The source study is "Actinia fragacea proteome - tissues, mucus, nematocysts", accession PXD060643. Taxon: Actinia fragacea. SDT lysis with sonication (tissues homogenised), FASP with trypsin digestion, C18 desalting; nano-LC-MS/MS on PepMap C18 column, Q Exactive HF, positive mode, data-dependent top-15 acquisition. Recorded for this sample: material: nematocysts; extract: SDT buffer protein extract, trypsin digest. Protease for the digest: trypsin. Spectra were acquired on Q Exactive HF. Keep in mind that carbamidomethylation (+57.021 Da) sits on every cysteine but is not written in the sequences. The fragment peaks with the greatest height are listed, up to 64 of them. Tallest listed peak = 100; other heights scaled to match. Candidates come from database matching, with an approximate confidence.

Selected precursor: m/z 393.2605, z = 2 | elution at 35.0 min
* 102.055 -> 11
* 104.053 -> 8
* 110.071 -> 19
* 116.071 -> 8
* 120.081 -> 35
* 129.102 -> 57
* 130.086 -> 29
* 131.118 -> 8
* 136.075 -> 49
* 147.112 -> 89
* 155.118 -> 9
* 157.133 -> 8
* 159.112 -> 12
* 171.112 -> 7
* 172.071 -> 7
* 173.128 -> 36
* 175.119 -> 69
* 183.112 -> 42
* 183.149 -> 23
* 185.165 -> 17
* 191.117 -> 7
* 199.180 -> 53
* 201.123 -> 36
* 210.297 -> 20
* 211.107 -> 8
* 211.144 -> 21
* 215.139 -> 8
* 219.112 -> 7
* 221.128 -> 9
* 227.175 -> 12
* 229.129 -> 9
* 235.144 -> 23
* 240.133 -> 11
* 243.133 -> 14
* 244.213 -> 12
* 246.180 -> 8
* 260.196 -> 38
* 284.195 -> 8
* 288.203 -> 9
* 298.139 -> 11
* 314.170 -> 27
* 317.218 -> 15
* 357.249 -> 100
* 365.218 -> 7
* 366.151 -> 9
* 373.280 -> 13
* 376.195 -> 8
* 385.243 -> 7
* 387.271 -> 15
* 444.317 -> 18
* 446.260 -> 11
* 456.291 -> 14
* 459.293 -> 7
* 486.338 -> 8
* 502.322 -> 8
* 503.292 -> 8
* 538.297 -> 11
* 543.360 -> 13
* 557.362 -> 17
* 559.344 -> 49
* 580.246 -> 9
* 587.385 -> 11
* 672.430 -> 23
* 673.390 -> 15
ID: IGLELLK (highly likely, 85%) or LGLEIIK (less likely, 10%)
Mods: none
Formula: C37H68N8O10
Error: +0.8 ppm
Observed mass: 784.506 Da
Residues the ladder does not order: none
Identified fragments under the best match: 102.055 is imm(E); 129.102 is y(1)-H2O; 130.086 is y(1)-NH3; 147.112 is y(1); 171.112 is b(2); 260.196 is y(2); 284.195 is b(3); 373.280 is y(3); 502.322 is y(4); 672.430 is y(6)